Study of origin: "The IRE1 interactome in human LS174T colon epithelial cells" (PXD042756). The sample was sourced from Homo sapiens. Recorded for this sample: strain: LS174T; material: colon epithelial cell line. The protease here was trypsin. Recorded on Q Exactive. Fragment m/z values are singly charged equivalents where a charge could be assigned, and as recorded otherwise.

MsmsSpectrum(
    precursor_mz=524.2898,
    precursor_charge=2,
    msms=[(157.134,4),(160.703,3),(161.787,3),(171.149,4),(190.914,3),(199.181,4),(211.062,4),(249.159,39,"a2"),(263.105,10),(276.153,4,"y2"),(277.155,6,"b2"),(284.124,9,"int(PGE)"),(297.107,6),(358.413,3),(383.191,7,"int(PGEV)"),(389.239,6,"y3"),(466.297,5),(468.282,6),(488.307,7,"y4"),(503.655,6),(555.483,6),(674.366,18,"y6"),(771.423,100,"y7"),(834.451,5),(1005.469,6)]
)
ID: LYPGEVLEK (prob. 0.99)
Elemental formula: C49H78N10O15
Calculated mass: 1046.5648 Da
Error: +0.2 ppm
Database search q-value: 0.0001
Protein: Major vault protein (MVP, Q14764)
Position in protein: 99-107
Organism: Homo sapiens
Precursor neutral mass: 1046.565 Da
Cleavage: one end was not made by the enzyme
Order not shown by the fragments: L1-Y2, G4-E5, E8-K9